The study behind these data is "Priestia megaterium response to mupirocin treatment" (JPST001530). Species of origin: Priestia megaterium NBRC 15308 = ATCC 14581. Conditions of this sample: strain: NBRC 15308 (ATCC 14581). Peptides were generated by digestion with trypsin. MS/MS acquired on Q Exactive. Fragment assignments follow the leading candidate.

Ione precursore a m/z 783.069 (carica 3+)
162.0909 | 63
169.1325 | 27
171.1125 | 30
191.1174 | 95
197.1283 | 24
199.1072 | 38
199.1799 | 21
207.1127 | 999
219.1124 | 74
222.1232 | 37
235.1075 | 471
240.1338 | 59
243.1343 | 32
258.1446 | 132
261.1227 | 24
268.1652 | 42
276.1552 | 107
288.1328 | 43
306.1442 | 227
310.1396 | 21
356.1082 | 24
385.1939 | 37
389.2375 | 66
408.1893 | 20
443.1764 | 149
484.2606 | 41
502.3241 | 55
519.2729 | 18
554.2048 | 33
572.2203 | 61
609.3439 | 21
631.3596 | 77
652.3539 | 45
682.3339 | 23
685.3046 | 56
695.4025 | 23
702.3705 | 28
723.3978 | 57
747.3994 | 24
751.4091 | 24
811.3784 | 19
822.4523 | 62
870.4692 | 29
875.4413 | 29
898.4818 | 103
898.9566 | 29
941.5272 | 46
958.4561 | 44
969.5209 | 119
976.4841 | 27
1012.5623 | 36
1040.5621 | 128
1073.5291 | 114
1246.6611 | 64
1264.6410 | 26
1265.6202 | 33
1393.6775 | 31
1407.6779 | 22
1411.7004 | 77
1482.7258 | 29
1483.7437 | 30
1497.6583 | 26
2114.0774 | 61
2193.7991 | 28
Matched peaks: 276.1552 -> y2 +EK | 389.2375 -> y3 +I | 502.3241 -> y4 +L | 631.3596 -> y5 +E | 875.4413 -> y7 +ED | 976.4841 -> y8 +T | 1073.5291 -> y9 +P | 235.1075 -> b2 +SF | 306.1442 -> b3 +A | 258.1446 -> y2-H2O | 288.1328 -> b3-H2O | 207.1127 -> a2 | 169.1325 -> int(PV-CO) | 171.1125 -> int(VA) | 191.1174 -> int(FA-CO) | 197.1283 -> int(PV) | 199.1072 -> int(PT) | 219.1124 -> int(FA) | 240.1338 -> int(AAP) | 243.1343 -> int(EL) | 268.1652 -> int(PVA) | 385.1939 -> int(NNR) | 443.1764 -> int(PTED) | 484.2606 -> int(VNNR) | 572.2203 -> int(PTEDE) | 685.3046 -> int(PTEDEL)
Proposed sequence: SFAFVNNRPVAAPTEDELIEK (90%)
Formula: C105H163N27O34
Intensity explained: 67%
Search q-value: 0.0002
Taxon: Priestia megaterium
Order taken from the database: S1-F2, F4-A12, E15-D16, E20-K21